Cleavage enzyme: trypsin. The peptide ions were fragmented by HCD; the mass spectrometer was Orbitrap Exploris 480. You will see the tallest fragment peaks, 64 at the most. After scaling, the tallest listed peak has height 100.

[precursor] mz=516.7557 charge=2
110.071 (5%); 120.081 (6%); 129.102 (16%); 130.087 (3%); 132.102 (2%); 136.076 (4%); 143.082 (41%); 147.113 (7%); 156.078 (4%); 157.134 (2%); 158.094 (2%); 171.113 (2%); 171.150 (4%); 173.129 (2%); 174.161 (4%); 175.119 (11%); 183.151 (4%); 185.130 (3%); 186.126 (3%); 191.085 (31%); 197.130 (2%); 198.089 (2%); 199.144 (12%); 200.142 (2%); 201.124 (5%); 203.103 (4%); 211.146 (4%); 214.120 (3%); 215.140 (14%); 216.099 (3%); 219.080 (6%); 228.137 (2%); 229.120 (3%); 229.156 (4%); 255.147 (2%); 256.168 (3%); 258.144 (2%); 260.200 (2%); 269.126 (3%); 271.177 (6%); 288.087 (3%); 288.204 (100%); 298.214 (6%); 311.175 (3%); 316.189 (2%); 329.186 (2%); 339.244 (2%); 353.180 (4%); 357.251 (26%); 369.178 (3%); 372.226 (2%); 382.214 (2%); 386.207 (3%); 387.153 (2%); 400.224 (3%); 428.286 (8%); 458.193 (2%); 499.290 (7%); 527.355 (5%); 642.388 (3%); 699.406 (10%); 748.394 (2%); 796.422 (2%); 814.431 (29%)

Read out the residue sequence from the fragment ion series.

The precursor ion at m/z 516.7557 carries charge 2+, so its neutral mass is 1031.497 Da.

y-ion ladder, read starting at the C-terminus, from H2O plus a proton (19.018):
y1 147.113: +128.095 = K
y2 260.200: +113.087 = L/I
y3 357.251: +97.051 = P
y4 428.286: +71.035 = A
y5 527.355: +99.069 = V
y6 642.388: +115.033 = D
y7 699.406: +57.018 = G
y8 814.431: +115.025 = D
Beyond the last y ion, up to the whole peptide (MH+): 218.07 = a gap, perhaps A + M(+15.99), or M + S

Reading, N- to C-terminus: (218.07 Da)DGDVAPLK (unresolved stretches are given as masses). Leu and Ile weigh the same, so both are written L.

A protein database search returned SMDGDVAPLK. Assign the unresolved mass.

Gap 218.07 -> SM (218.073)
The whole peptide comes to 1031.496 Da, against 1031.497 measured.

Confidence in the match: 99%
Peak annotations:
- 147.113: y1
- 260.200: y2
- 357.251: y3
- 428.286: y4
- 527.355: y5
- 642.388: y6
- 699.406: y7
- 814.431: y8
- 219.080: b2
- 129.102: y1-H2O
- 130.087: y1-NH3
- 796.422: y8-H2O
- 191.085: a2
- 387.153: int DGDV